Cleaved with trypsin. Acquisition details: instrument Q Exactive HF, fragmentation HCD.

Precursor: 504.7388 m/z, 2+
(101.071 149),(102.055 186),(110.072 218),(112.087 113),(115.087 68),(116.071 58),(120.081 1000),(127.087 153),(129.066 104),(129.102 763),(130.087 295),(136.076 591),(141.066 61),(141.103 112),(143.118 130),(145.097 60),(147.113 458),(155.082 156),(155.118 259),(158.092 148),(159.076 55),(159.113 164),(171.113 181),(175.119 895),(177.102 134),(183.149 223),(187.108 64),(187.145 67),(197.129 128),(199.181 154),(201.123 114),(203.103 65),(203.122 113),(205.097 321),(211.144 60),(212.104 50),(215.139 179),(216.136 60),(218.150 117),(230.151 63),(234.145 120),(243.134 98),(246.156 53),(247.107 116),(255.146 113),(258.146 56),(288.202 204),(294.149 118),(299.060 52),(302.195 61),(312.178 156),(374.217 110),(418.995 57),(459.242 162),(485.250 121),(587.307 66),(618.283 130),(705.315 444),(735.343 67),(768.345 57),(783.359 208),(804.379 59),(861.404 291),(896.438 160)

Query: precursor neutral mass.
1007.463 Da [(m/z − 1.00728) × 2].

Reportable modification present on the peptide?
No reportable modification.

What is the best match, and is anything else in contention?
- FGVSDEQAR - confident

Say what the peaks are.
imm. F 120.081, y1 175.119, y6 705.315, b2 205.097, y8 861.404, imm. E 102.055, imm. Q 101.071, y1-NH3 158.092, a2 177.102, y5 618.283, y4-H2O 485.250, imm. R-NH3 112.087, y3 374.217, y7 804.379, y2 246.156

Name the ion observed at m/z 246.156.
That's y2 at m/z 246.156, in other words the last 2 residues (AR), charge 1+.

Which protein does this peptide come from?
Uncharacterized protein (PTTT1_LOCUS8978, A0A8J9TFS5), residues 252 to 260.

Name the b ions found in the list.
b2.